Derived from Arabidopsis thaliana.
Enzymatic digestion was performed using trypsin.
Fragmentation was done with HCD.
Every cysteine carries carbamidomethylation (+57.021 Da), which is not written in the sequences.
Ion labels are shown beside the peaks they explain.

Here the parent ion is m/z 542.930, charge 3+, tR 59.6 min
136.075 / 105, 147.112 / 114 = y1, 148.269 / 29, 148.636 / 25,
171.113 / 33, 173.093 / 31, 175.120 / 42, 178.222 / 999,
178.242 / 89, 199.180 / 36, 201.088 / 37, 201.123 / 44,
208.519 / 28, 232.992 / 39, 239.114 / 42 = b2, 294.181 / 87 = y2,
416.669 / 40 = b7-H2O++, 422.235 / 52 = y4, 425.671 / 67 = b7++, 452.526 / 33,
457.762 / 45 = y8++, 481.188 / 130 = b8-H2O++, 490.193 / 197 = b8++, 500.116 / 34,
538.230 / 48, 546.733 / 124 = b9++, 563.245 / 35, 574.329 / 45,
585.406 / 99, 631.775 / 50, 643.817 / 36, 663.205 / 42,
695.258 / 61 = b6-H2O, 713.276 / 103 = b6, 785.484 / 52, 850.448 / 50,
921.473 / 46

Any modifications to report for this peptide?
No, there is none to report.

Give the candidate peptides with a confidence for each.
- HTDETEHELLGAFK (99%)

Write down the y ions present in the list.
y1, y2, y4 and y8.